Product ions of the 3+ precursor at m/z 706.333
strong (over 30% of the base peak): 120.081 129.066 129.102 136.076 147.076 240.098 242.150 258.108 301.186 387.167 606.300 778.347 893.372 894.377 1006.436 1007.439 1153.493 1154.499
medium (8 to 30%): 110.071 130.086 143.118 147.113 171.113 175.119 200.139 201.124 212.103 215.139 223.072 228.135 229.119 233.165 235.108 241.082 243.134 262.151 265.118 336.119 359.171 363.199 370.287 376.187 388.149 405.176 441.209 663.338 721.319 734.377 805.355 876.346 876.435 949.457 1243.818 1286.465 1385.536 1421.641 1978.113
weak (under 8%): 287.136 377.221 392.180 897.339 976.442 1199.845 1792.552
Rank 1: PAVYFKEQ[Deamidated]FLDGDGWTSR - possible or PAVYFKEQFLDGDGWTSR selected as M+1 - unlikely
Protein's organism: Homo sapiens
Assigned peaks for the leading candidate:
120.081	imm(F)
136.076	imm(Y)
175.119	y(1)
262.151	y(2)
363.199	y(3)
376.187	int. FLD
606.300	y(5)
778.347	y(7)
876.346	y(8)-NH3
893.372	y(8)
894.377	y(8) isotope

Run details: Species of origin: Homo sapiens. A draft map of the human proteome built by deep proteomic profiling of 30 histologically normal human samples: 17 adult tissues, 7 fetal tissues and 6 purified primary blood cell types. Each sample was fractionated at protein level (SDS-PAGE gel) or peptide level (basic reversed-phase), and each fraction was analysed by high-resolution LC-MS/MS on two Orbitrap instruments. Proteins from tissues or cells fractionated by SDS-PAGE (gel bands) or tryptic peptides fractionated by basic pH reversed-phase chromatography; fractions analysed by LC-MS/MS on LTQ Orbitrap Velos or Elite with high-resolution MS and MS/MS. The sample: clinical group: histologically normal; time: adult; material: ovary; extract: basic reversed-phase peptide fractionation; method: basic reversed-phase fractionation, LTQ Orbitrap Elite; fraction: 02. For these spectra the fragmentation method was HCD.